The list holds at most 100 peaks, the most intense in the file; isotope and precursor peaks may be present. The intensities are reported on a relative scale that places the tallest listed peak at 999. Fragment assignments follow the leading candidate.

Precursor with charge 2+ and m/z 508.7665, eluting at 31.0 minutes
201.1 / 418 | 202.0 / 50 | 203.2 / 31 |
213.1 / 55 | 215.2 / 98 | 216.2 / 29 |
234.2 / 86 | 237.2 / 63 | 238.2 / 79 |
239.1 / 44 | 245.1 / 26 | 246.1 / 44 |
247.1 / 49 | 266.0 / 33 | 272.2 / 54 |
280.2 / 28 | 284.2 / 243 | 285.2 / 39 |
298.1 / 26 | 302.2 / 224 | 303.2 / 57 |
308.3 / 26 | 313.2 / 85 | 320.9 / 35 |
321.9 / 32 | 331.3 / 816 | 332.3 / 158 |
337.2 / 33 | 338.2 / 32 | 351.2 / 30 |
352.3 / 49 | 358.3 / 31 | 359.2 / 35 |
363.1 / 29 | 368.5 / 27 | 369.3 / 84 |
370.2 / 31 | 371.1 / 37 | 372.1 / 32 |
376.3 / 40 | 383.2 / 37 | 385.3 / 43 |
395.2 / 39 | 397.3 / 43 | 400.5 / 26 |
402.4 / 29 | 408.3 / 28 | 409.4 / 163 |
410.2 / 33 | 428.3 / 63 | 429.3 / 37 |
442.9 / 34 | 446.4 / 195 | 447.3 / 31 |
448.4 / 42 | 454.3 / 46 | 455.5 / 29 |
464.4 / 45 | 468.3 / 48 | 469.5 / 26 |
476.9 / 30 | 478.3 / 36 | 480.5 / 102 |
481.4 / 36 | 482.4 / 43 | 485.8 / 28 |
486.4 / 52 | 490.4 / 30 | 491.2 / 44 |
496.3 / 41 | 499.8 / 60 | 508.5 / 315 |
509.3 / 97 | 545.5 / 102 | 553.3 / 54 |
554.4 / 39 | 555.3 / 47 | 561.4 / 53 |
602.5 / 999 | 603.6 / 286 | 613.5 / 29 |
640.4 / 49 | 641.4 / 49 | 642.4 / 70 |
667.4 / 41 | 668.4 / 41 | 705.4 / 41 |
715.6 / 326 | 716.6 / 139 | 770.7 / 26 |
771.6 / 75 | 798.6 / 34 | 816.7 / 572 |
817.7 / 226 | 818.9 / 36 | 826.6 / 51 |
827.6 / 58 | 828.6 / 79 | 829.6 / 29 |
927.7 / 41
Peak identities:
m/z 234.2: y2
m/z 331.3: y3
m/z 446.4: y4
m/z 545.5: y5
m/z 602.5: y6
m/z 715.6: y7
m/z 816.7: y8
m/z 201.1: b2
m/z 302.2: b3
m/z 313.2: y3-H2O
m/z 798.6: y8-H2O
m/z 284.2: b3-H2O
m/z 397.3: b4-H2O
m/z 447.3: y4 isotope
m/z 603.6: y6 isotope
m/z 716.6: y7 isotope
m/z 817.7: y8 isotope
Candidate sequences:
1) AETLGVDPSK (confidence 0.99)
Mods: none
Elemental formula: C43H73N11O17
Theoretical neutral mass: 1015.5186 Da
Cleavages seen: 7 of 9
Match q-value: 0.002
Observed mass: 1015.518 Da
Cleavage: one end was not made by the enzyme
Residues the ladder does not order: A1-E2, S9-K10

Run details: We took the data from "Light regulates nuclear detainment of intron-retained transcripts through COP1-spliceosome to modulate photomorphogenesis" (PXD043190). Organism(s): Arabidopsis thaliana. Conditions of this sample: genotype: DCS4 overexpression (Flag tag); treatment: immunoprecipitation bait DCS4 (Flag tag). Protein cleavage by trypsin. Fragmentation by HCD; spectra measured on Orbitrap Fusion. Fragment masses are of low resolution, good to about 0.5 m/z.